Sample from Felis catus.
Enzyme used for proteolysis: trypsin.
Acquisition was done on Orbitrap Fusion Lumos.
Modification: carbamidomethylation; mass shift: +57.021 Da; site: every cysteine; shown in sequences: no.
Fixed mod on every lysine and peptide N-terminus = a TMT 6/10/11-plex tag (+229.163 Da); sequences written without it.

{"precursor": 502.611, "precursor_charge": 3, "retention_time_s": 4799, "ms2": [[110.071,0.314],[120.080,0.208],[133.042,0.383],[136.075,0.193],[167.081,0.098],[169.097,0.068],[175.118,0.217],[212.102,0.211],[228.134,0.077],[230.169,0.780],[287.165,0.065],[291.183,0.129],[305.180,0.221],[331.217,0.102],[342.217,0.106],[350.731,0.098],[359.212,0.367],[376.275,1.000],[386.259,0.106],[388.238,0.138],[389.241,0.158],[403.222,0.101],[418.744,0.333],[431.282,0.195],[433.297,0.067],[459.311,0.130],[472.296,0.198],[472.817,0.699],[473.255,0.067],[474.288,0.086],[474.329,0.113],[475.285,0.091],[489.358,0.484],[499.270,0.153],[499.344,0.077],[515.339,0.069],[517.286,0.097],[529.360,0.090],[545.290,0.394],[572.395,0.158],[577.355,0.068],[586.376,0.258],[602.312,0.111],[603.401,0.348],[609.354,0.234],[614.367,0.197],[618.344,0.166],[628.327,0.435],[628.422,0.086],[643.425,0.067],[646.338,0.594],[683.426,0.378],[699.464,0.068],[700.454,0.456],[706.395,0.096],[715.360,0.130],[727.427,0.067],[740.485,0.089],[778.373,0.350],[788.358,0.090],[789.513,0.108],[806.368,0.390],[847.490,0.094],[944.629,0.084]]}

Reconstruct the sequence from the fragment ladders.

With m/z 502.611 and charge 3+, the precursor has a neutral mass of 1504.811 Da.

y series from the C-terminal end, starting value H2O + H+ (19.018):
y1 376.275: +357.257 = K(+229.16)
y2 489.358: +113.083 = L/I
y3 603.401: +114.043 = N
y4 700.454: +97.053 = P
Last y -> MH+ (whole peptide): 805.36 = a stretch of undetermined residues

Reading the b ions from the N-terminus, with a proton (1.007) as the start:
b1 359.212: +358.205 = E with the terminal +229.16
b2 545.290: +186.078 = W
b3 646.338: +101.048 = T
b4 806.368: +160.030 = C(+57.02)

Record: peptide EWTCPNLK, matched; mass 1504.811 Da, calculated. Note that the steps do not separate L from I.

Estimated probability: 0.99
Interpreted peaks:
376.275 y1
489.358 y2
603.401 y3
700.454 y4
350.731 y4 2+
359.212 b1
545.290 b2
646.338 b3
806.368 b4
586.376 y3-NH3
683.426 y4-NH3
342.217 y4-NH3 2+
628.327 b3-H2O
788.358 b4-H2O
331.217 a1
618.344 a3
778.373 a4
212.102 int PN
228.134 int NL
133.042 imm C(cam)
230.169 whole tag